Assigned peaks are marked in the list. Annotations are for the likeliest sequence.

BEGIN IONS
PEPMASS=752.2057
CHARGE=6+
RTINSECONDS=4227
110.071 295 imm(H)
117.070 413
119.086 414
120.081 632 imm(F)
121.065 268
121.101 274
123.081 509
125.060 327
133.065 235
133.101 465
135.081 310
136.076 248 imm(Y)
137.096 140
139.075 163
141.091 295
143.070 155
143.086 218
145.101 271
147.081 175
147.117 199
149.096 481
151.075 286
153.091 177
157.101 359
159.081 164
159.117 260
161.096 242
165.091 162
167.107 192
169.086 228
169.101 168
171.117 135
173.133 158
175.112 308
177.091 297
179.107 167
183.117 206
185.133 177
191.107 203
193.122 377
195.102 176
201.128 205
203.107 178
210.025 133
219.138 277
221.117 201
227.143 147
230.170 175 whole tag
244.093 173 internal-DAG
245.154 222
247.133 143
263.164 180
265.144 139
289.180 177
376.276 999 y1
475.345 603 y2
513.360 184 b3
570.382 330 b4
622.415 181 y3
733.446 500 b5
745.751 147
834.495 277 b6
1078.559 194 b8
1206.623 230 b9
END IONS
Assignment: [TMT6plex]-GILGYTEDQVVSC[Carbamidomethyl]DFNSNSHSSTFDAGAGIALNDNFVK[TMT6plex]
P(correct): 60%
Could also be: anything else (confidence 40%)

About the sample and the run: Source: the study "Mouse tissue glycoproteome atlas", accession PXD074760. The biological material was derived from Mus musculus. This study builds a tissue-resolved N-glycoproteome and proteome atlas of adult male and female C57BL/6N mice across 19 tissues to find sex-linked glycosylation differences. For each tissue, digests from five male and five female mice plus a pooled reference were TMT11plex-labelled, then analysed as HILIC-enriched glycopeptide and unenriched peptide fractions. Sample details: strain: C57BL/6N; material: small intestine; extract: glycopeptide enriched (ZIC-HILIC); sex: 5 male and 5 female mice plus pooled reference in one TMT set. The protein sample was treated with trypsin for digestion. Mass spectrometer: Orbitrap Exploris 240. Fragmentation method: HCD.